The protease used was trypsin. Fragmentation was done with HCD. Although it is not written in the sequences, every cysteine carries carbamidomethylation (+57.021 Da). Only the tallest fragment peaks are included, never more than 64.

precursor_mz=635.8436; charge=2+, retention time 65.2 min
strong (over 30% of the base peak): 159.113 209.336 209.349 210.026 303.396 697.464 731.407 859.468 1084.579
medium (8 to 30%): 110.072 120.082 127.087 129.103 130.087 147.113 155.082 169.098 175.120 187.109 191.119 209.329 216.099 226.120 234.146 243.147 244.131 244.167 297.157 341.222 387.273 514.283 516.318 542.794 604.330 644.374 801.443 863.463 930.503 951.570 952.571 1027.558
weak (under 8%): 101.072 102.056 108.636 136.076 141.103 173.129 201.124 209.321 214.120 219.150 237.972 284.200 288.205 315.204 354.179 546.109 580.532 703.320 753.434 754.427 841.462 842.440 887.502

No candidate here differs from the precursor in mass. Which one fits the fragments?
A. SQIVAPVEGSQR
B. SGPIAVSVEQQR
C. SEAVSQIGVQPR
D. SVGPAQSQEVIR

D = SVGPAQSQEVIR. Matched b and y ions per candidate: 2 for A, 1 for B, 1 for C and 14 for D.

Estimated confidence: confident, 99%
Annotated peaks: imm Q 101.072; imm E 102.056; a2+ 159.113; b2-H2O+ 169.098; y1+ 175.120; b2+ 187.109; b3-H2O+ 226.120; b3+ 244.131; y2+ 288.205; internal PAQ 297.157; internal GPAQ 354.179; y3+ 387.273; y9++ 514.283; y4+ 516.318; y10++ 542.794; y5+ 644.374; y6+ 731.407; y7-H2O+ 841.462; y7-NH3+ 842.440; y7+ 859.468; y8+ 930.503; y9+ 1027.558; y10+ 1084.579